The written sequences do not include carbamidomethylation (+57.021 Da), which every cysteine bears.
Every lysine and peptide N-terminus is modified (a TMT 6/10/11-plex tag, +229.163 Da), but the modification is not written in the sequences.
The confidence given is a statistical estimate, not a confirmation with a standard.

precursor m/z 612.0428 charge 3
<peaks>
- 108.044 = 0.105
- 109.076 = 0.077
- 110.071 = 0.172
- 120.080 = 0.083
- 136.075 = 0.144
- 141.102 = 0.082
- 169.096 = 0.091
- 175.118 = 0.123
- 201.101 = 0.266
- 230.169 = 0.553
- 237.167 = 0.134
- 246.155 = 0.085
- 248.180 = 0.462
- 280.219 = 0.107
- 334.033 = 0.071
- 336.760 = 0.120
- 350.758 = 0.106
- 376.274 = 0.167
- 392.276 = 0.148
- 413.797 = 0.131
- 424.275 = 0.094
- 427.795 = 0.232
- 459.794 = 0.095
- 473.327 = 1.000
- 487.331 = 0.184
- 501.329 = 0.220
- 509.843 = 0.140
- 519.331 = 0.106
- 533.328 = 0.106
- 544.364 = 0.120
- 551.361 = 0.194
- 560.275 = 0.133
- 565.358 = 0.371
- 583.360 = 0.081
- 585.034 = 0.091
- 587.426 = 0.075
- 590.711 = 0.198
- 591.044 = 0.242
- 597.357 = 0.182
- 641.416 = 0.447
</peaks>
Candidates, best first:
1. KLM[Oxidation]AFQPAPK, 0.99
Mods: oxidation on M3 | Elemental formula: C77[13C]12H147N16[15N]3O19S | Theoretical neutral mass: 1833.1155 Da | Share of listed intensity explained: 48% | Bond coverage: 9 of 9 | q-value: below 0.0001 | Order not fixed by the main ion series: none
Assignments:
<peaks>
- 108.044 = 0.105 [?]
- 109.076 = 0.077 [?]
- 110.071 = 0.172 [?]
- 120.080 = 0.083 [immonium F]
- 136.075 = 0.144 [?]
- 141.102 = 0.082 [?]
- 169.096 = 0.091 [?]
- 175.118 = 0.123 [?]
- 201.101 = 0.266 [?]
- 230.169 = 0.553 [cleaved tag]
- 237.167 = 0.134 [y2²⁺]
- 246.155 = 0.085 [?]
- 248.180 = 0.462 [?]
- 280.219 = 0.107 [?]
- 334.033 = 0.071 [?]
- 336.760 = 0.120 [?]
- 350.758 = 0.106 [b2²⁺]
- 376.274 = 0.167 [y1]
- 392.276 = 0.148 [?]
- 413.797 = 0.131 [?]
- 424.275 = 0.094 [b3²⁺]
- 427.795 = 0.232 [?]
- 459.794 = 0.095 [b4²⁺]
- 473.327 = 1.000 [y2]
- 487.331 = 0.184 [?]
- 501.329 = 0.220 [?]
- 509.843 = 0.140 [?]
- 519.331 = 0.106 [?]
- 533.328 = 0.106 [b5²⁺]
- 544.364 = 0.120 [y3]
- 551.361 = 0.194 [?]
- 560.275 = 0.133 [?]
- 565.358 = 0.371 [?]
- 583.360 = 0.081 [?]
- 585.034 = 0.091 [?]
- 587.426 = 0.075 [b1]
- 590.711 = 0.198 [p-CH4SO³⁺]
- 591.044 = 0.242 [p-CH4SO³⁺ iso1]
- 597.357 = 0.182 [b6²⁺]
- 641.416 = 0.447 [y4]
</peaks>

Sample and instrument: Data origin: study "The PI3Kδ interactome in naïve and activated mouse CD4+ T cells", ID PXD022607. Organism of origin: Mus musculus. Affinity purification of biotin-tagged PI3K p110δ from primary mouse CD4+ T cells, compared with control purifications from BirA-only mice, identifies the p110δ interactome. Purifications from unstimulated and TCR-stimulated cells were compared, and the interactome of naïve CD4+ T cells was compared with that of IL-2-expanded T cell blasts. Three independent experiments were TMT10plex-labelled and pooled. Sample conditions: material: CD4+ T cell blasts; extract: streptavidin affinity purification; mixed: p110δ-AviTag vs control pull-down, unstimulated vs TCR-stimulated. The protease used was trypsin. The instrument was Q Exactive Plus, and the fragmentation method was HCD.